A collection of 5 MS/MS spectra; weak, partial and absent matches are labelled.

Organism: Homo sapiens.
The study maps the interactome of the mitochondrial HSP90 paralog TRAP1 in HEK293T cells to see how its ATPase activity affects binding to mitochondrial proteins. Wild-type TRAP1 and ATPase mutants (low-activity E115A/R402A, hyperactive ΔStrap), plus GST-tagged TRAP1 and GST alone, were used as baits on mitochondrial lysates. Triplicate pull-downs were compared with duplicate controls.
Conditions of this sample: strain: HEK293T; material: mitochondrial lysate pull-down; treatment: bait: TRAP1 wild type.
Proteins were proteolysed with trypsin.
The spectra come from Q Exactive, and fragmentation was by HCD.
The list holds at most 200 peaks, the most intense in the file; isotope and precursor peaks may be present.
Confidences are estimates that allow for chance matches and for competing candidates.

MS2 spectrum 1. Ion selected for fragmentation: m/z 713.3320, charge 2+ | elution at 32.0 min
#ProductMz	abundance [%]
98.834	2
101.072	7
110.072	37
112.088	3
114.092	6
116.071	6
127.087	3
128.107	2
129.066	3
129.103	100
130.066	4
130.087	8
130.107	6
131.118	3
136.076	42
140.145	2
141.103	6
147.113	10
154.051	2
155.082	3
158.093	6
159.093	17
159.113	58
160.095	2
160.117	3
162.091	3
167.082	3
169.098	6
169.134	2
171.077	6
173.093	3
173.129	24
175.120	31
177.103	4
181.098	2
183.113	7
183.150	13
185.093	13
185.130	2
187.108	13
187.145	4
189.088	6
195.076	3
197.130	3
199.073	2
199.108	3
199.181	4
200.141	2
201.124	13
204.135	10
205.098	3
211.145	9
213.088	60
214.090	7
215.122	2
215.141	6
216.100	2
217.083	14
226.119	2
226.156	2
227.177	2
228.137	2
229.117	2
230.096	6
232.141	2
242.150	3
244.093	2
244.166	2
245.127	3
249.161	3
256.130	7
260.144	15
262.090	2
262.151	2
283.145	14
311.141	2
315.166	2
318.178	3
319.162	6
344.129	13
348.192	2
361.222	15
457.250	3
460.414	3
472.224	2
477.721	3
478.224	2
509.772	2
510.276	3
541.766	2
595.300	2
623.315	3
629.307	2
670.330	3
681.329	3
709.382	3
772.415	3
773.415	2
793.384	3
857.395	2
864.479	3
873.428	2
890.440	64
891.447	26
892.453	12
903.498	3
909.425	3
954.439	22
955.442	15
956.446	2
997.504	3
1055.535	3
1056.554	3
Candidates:
1) PDMKPSM(+15.99)FDVSR, almost certain
Mods: oxidation on M7
Formula: C60H96N16O20S2
Matched intensity: 34%
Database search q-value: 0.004
From protein: Heat shock protein 75 kDa, mitochondrial (TRAP1, Q12931)
Peak identities: y1 (175.120); y2 (262.151); y3 (361.222); y5 (623.315); y7 (857.395); y8 (954.439); y8++ (477.721); y9++ (541.766); b2 (213.088); b3 (344.129); b4 (472.224); y1-NH3 (158.093); y2-NH3 (245.127); y7-CH4SO (793.384); y8-CH4SO (890.440); y9-CH4SO++ (509.772); b2-H2O (195.076); a2 (185.093); p-CH4SO++ (681.329); immonium R-NH3 (112.088); b2 isotope (214.090); y8++ isotope (478.224); y9-CH4SO++ isotope (510.276); y8-CH4SO isotope (891.447); y8-CH4SO 2nd isotope (892.453); y8 isotope (955.442); y8 2nd isotope (956.446)

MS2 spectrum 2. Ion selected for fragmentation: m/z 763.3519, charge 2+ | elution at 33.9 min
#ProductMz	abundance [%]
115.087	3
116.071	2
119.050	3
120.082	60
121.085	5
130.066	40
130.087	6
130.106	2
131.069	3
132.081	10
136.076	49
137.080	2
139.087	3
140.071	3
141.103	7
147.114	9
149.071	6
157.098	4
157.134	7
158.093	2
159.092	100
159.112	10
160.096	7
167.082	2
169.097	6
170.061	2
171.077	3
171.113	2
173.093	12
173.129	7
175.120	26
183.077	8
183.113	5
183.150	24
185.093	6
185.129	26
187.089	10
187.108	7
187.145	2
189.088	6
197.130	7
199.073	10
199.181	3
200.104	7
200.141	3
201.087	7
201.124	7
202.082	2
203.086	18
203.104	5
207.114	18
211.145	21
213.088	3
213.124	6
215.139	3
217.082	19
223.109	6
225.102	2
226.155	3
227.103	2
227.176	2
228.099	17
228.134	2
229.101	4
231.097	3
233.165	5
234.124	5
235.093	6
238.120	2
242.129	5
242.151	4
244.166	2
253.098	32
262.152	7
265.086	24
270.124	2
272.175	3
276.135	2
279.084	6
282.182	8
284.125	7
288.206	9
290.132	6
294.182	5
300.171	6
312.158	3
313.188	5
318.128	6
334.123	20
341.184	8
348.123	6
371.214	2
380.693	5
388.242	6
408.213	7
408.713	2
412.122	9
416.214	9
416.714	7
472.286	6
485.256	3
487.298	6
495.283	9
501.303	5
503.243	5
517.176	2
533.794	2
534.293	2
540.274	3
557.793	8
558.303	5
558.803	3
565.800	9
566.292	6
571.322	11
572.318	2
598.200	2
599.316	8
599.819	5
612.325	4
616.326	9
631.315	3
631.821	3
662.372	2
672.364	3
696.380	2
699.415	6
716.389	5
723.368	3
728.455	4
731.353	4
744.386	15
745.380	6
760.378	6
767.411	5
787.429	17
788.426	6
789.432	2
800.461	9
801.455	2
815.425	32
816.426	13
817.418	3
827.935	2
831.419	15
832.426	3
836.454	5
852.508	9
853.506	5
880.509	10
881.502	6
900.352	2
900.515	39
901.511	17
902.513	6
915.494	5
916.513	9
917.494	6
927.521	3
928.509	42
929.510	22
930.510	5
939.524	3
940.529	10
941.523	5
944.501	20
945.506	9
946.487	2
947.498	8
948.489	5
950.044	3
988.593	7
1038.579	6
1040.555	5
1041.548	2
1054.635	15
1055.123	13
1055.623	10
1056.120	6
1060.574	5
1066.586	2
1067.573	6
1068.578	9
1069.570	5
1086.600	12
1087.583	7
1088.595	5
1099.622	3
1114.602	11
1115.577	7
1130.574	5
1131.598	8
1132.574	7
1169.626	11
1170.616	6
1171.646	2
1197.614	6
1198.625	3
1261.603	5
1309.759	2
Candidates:
1) RMNTLQAIWM(+15.99)MD, more likely than not
Peak identities: y2 (265.086); y3 (412.122); y4 (598.200); b4 (503.243); b5 (616.326); b6 (744.386); b7 (815.425); b7++ (408.213); b8 (928.509); b9++ (557.793); b10++ (631.315); y3-CH4SO (348.123); a6 (716.389); a7 (787.429); a8 (900.515); p-CH4SO++ (731.353); internal LQA (313.188); immonium W (159.092); immonium W isotope (160.096); b7++ isotope (408.713); b10++ isotope (631.821); a7 isotope (788.426); a7 2nd isotope (789.432); b7 isotope (816.426); a8 isotope (901.511); a8 2nd isotope (902.513); b8 isotope (929.510); b8 2nd isotope (930.510)

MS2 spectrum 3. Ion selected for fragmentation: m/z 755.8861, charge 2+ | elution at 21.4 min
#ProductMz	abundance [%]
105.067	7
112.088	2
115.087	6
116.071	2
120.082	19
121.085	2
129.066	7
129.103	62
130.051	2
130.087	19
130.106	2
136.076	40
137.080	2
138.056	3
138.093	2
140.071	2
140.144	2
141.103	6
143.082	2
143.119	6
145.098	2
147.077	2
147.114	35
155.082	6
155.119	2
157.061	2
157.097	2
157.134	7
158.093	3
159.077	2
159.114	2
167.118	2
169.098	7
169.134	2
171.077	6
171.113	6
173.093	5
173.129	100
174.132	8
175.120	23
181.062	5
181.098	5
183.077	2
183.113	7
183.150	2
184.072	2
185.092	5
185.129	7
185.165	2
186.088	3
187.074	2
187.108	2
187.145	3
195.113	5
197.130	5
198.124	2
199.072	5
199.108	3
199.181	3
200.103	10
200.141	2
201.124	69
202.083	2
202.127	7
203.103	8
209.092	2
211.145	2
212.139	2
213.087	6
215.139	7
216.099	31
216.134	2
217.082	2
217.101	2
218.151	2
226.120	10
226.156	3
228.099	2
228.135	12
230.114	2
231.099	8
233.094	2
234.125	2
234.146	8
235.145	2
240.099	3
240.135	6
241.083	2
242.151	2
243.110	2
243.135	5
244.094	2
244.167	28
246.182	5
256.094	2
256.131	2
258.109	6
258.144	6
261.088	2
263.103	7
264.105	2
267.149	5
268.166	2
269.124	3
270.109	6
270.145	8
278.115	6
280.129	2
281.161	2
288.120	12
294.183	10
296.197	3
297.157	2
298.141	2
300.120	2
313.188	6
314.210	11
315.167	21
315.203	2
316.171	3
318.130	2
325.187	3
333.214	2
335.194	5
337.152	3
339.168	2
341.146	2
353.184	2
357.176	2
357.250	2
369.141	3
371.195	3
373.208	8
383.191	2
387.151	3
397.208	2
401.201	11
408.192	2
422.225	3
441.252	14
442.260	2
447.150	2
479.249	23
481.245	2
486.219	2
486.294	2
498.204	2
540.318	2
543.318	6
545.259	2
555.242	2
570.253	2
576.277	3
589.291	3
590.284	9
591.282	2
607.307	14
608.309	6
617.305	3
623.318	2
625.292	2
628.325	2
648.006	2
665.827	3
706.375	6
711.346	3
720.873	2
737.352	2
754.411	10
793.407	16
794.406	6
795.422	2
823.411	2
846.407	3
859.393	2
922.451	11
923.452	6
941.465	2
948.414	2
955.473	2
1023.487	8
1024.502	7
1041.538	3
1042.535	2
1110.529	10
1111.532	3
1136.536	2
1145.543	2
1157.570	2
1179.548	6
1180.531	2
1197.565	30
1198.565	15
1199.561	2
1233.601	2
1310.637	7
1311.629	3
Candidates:
1) SIISSTESVQGSTSK, almost certain
Mods: none
Formula: C61H107N17O27
Matched intensity: 49%
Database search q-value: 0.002
From protein: Heat shock protein 75 kDa, mitochondrial (TRAP1, Q12931)
Peak identities: y1 (147.114); y2 (234.146); y3 (335.194); y4 (422.225); y5 (479.249); y6 (607.307); y7 (706.375); y8 (793.407); y8++ (397.208); y9 (922.451); y11 (1110.529); y12 (1197.565); y13 (1310.637); b2 (201.124); b3 (314.210); y1-H2O (129.103); y1-NH3 (130.087); y2-H2O (216.134); y6-H2O (589.291); y6-NH3 (590.284); y12-H2O (1179.548); y12-NH3 (1180.531); b2-H2O (183.113); b3-H2O (296.197); a2 (173.129); internal QG-CO (158.093); internal SV-CO (159.114); internal SV-H2O (169.098); internal QG (186.088); internal SV (187.108); internal ES-H2O (199.072); internal VQ-CO (200.141); internal TE-CO (203.103); internal TE-H2O (213.087); internal ES (217.082); internal VQ (228.135); internal TE (231.099); internal SVQ-H2O (297.157); internal STE-H2O (300.120); internal SVQ (315.167); internal STE (318.130); y1-H2O isotope (130.106); a2 isotope (174.132); b2 isotope (202.127); internal SVQ isotope (316.171); y6 isotope (608.309); y8 isotope (794.406); y9 isotope (923.452); y11 isotope (1111.532); y12 isotope (1198.565); y12 2nd isotope (1199.561)

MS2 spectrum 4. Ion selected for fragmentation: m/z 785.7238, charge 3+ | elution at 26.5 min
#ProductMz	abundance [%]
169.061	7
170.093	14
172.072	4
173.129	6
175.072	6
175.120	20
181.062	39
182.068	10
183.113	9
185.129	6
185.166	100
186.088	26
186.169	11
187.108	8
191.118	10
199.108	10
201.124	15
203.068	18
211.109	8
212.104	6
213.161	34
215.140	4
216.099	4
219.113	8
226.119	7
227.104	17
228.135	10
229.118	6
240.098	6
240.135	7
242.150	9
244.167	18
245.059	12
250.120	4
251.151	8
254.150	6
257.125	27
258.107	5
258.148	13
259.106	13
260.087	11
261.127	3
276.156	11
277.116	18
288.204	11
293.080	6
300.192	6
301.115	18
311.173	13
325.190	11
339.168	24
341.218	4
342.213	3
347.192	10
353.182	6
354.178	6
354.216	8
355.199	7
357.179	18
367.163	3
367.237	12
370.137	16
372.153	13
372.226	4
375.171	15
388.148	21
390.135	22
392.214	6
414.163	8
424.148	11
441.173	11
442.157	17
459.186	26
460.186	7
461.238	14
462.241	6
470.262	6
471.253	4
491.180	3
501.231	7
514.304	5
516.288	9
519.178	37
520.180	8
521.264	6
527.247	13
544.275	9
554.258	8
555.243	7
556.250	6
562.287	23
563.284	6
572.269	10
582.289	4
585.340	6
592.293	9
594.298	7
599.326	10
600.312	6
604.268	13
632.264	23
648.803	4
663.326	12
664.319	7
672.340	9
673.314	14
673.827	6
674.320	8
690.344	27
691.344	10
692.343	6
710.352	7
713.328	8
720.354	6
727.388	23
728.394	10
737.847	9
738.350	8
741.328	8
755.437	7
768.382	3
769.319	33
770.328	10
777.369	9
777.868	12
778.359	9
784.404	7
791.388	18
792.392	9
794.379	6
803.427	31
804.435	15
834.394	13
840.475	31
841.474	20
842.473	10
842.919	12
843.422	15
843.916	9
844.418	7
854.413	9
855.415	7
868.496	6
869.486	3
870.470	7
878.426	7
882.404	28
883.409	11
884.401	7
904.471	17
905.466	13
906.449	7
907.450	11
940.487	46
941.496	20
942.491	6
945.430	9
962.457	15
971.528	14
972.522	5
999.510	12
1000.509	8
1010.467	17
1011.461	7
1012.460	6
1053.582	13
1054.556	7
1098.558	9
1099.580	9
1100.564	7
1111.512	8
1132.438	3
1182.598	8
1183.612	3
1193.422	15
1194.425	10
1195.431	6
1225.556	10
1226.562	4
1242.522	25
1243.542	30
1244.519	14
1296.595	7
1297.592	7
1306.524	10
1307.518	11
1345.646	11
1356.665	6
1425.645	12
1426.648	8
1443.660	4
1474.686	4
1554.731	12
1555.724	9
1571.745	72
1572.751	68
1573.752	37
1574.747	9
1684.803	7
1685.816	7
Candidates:
1) LVSDGQALPEM(+31.99)EIHLQTNAEK, highly likely
Mods: dioxidation on M11
Formula: C99H163N27O37S
Matched intensity: 40%
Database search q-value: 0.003
From protein: Heat shock protein 75 kDa, mitochondrial (TRAP1, Q12931)
Peak identities: y2 (276.156); y3 (347.192); y4 (461.238); y5 (562.287); y6 (690.344); y7 (803.427); y8 (940.487); y9 (1053.582); y11 (1345.646); y12 (1474.686); y12++ (737.847); y13 (1571.745); y14++ (842.919); y15++ (878.426); b2 (213.161); b3 (300.192); y2-H2O (258.148); y5-H2O (544.275); y6-H2O (672.340); y11-H2O++ (664.319); y13-NH3 (1554.731); y13-H2O++ (777.369); y13-NH3++ (777.868); y14-NH3++ (834.394); y17-NH3++ (962.457); b6-H2O (582.289); a2 (185.166); internal GQA (257.125); internal SDG (260.087); internal DGQ (301.115); internal DGQA (372.153); internal SDGQ (388.148); internal PEM(+31.99) (390.135); internal PEM(+31.99)E (519.178); internal PEM(+31.99)EI (632.264); internal PEM(+31.99)EIH (769.319); a2 isotope (186.169); y4 isotope (462.241); internal PEM(+31.99)E isotope (520.180); y6 isotope (691.344); y6 2nd isotope (692.343); y12++ isotope (738.350); internal PEM(+31.99)EIH isotope (770.328); y7 isotope (804.435); y14++ isotope (843.422); y14++ 2nd isotope (843.916); y14++ 3rd isotope (844.418); y8 isotope (941.496); y13-NH3 isotope (1555.724); y13 isotope (1572.751); y13 2nd isotope (1573.752); y13 3rd isotope (1574.747)

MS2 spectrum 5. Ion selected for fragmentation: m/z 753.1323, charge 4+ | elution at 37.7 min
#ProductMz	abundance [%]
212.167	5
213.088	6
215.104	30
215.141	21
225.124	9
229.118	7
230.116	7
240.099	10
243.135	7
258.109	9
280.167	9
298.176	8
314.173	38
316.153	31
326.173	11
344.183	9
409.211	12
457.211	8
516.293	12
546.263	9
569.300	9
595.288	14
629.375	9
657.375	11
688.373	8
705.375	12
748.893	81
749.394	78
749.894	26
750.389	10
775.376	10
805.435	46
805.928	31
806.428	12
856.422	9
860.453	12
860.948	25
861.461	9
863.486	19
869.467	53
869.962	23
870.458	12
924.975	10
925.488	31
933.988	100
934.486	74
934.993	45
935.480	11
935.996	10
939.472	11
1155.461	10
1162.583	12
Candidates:
1) ELTTEIDNNIEQISSYK(+27.99)SEITELRR, less likely
2) ELTTEIDNNIEQISS(+27.99)YKSEITELRR, less likely
3) ELTTEIDNNIEQISSYKS(+27.99)EITELRR, less likely
Peak identities (top candidate): y11++ (705.375); y12++ (748.893); y13++ (805.435); y14++ (869.467); y15++ (933.988); b2 (243.135); b3 (344.183); y5-NH3 (657.375); y14-H2O++ (860.453); y14-NH3++ (860.948); y15-H2O++ (924.975); b2-H2O (225.124); b3-H2O (326.173); a2 (215.141); internal ID (229.118); internal EQ-CO (230.116); internal EQ-H2O (240.099); internal EQ (258.109); y12++ isotope (749.394); y12++ 2nd isotope (749.894); y12++ 3rd isotope (750.389); y14++ isotope (869.962); y14++ 2nd isotope (870.458); y15++ isotope (934.486); y15++ 2nd isotope (934.993)